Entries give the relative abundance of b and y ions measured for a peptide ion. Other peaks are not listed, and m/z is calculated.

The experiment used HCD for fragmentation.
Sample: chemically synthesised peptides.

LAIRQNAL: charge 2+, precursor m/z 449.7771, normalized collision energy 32
132.1019;41 "y1",185.1284;42 "b2",203.1390;14 "y2"
291.6897;3 "b5 2+",348.7112;11 "b6 2+",384.2298;4 "b7 2+"
454.3136;14 "b4",582.3722;19 "b5",601.3416;37 "y5"
696.4152;93 "b6",714.4257;100 "y6",767.4523;41 "b7"
785.4628;82 "y7"

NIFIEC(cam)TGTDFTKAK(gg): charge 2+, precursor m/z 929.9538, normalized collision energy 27
228.1343;68 "b2",261.1557;35 "y1",332.1928;22 "y2"
375.2027;100 "b3",460.2878;29 "y3",488.2867;25 "b4"
561.3355;18 "y4",617.3293;15 "b5",621.7928;2 "y10 2+"
686.3141;9 "y11 2+",708.4039;19 "y5",742.8561;5 "y12 2+"
777.3600;5 "b6",816.3903;45 "y13 2+",823.4308;18 "y6"
872.9324;12 "y14 2+",878.4077;7 "b7",924.4785;13 "y7"
981.5000;48 "y8",1082.5476;45 "y9",1151.5038;3 "b10"
1242.5784;63 "y10",1298.5721;2 "b11",1371.6208;92 "y11"
1484.7050;38 "y12",1598.7520;7 "b14",1631.7734;23 "y13"

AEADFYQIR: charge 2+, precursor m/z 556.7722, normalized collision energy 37
175.1190;29 "y1",201.0870;87 "b2",272.1241;6 "b3"
288.2030;16 "y2",387.1510;3 "b4",416.2616;27 "y3"
579.3250;57 "y4",726.3933;99 "y5",841.4203;53 "y6"
912.4574;100 "y7",1041.5000;4 "y8"

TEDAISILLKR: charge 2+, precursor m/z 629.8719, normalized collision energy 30
175.1190;12 "y1",231.0975;35 "b2",303.2139;6 "y2"
346.1245;37 "b3",365.2527;2 "y6 2+",416.2980;10 "y3"
417.1616;46 "b4",421.7947;4 "y7 2+",457.3133;9 "y8 2+"
514.8268;23 "y9 2+",529.3820;19 "y4",530.2457;6 "b5"
579.3481;9 "y10 2+",617.2777;3 "b6",642.4661;17 "y5"
729.4981;100 "y6",730.3618;1 "b7",842.5822;34 "y7"
913.6193;18 "y8",1028.6462;51 "y9",1157.6888;2 "y10"

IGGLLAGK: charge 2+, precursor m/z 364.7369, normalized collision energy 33
147.1128;17 "y1",171.1128;19 "b2",204.1343;53 "y2"
228.1343;60 "b3",275.1714;82 "y3",341.2183;24 "b4"
388.2554;37 "y4",501.3395;6 "y5",558.3610;18 "y6"
615.3824;100 "y7"

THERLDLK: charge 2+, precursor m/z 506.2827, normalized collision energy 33
147.1128;48 "y1",239.1139;23 "b2",260.1969;48 "y2"
368.1565;3 "b3",375.2238;2 "y3",376.6879;31 "b6 2+"
433.2299;5 "b7 2+",455.7589;20 "y7 2+",524.2576;4 "b4"
637.3416;3 "b5",644.4090;6 "y5",752.3686;100 "b6"
773.4516;37 "y6",865.4526;17 "b7",910.5105;2 "y7"

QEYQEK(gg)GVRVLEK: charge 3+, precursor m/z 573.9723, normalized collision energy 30
147.1128;57 "y1",258.1085;24 "b2",276.1554;18 "y2"
389.2395;10 "y3",400.7531;32 "y7 2+",521.8220;35 "y8 2+"
586.3433;63 "y9 2+",650.3726;54 "y10 2+",731.9042;100 "y11 2+"
787.4021;33 "b12 2+",796.4255;41 "y12 2+",800.4988;17 "y7"

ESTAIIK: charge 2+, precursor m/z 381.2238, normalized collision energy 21
147.1128;50 "y1",217.0819;3 "b2",260.1969;100 "y2"
273.1865;20 "y5 2+",316.7025;5 "y6 2+",373.2809;60 "y3"
444.3181;43 "y4",545.3657;29 "y5",632.3978;7 "y6"

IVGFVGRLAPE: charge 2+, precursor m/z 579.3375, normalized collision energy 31
148.0604;5 "y1",213.1598;32 "b2",245.1132;61 "y2"
270.1812;11 "b3",316.1503;3 "y3",417.2496;4 "b4"
642.3569;21 "y6",729.4406;2 "b7",741.4254;23 "y7"
842.5247;3 "b8",888.4938;7 "y8",913.5618;33 "b9"
945.5153;100 "y9",1044.5836;10 "y10"

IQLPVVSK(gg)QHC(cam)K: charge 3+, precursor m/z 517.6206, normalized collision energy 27
147.1128;2 "y1",242.1499;43 "b2",307.1435;4 "y2"
355.2340;7 "b3",444.2024;3 "y3",451.2191;2 "y6 2+"
500.7533;7 "y7 2+",550.2875;3 "y8 2+",572.2609;2 "y4"
598.8138;100 "y9 2+",655.3559;83 "y10 2+",719.3852;17 "y11 2+"
814.3988;3 "y5",901.4308;11 "y6",1000.4993;9 "y7"
1099.5677;2 "y8",1196.6205;4 "y9"

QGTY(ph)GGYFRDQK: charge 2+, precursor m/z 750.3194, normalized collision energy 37
147.1128;17 "y1",186.0873;8 "b2",275.1714;22 "y2"
390.1983;8 "y3",457.2299;2 "y7 2+",485.7407;5 "y8 2+"
546.2994;21 "y4",607.2555;7 "y9 2+",613.2373;2 "b10 2+"
657.7794;5 "y10 2+",677.2666;26 "b11 2+",686.2901;4 "y11 2+"
693.3679;33 "y5",856.4312;19 "y6",913.4526;37 "y7"
970.4741;100 "y8",1110.4404;4 "b9",1213.5038;14 "y9"
1225.4674;4 "b10",1314.5514;7 "y10",1353.5260;3 "b11"
1371.5729;3 "y11"

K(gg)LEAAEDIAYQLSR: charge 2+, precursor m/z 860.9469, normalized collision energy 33
175.1190;16 "y1",262.1510;15 "y2",356.2292;38 "b2"
375.2350;16 "y3",485.2718;57 "b3",503.2936;23 "y4"
556.3090;21 "b4",627.3461;14 "b5",666.3569;28 "y5"
737.3940;45 "y6",756.3887;5 "b6",850.4781;54 "y7"
871.4156;5 "b7",965.5051;38 "y8",984.4996;3 "b8"
1055.5367;3 "b9",1094.5476;49 "y9",1165.5848;65 "y10"
1218.6001;3 "b10",1236.6219;71 "y11",1365.6644;100 "y12"
1478.7485;25 "y13"

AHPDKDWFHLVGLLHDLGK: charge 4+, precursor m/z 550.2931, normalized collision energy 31
147.1128;3 "y1",204.1343;8 "y2",209.1033;100 "b2"
285.1557;6 "y5 2+",317.2183;11 "y3",341.6978;3 "y6 2+"
401.2399;4 "y11 3+",426.7505;3 "y8 2+",432.2453;8 "y4"
476.2847;3 "y9 2+",506.2614;8 "b13 3+",567.7594;2 "b9 2+"
569.3042;14 "y5",593.3298;3 "y15 3+",601.3562;8 "y11 2+"
624.3015;2 "b10 2+",627.9847;2 "b16 3+",631.6721;2 "y16 3+"
664.0230;49 "y17 3+",674.8904;3 "y12 2+",682.3882;6 "y6"
702.3464;3 "b12 2+",758.8884;3 "b13 2+",767.9301;3 "y13 2+"
795.4723;2 "y7",815.4304;2 "b14 2+",825.4435;3 "y14 2+"
852.4938;19 "y8",889.4910;8 "y15 2+",947.0045;6 "y16 2+"
951.5622;17 "y9",1064.6462;5 "y10",1201.7052;1 "y11"

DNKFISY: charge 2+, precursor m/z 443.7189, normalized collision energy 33
182.0812;100 "y1",230.0771;8 "b2",269.1132;53 "y2"
358.1721;15 "b3",505.2405;38 "b4",618.3246;11 "b5"
657.3607;6 "y5",705.3566;3 "b6"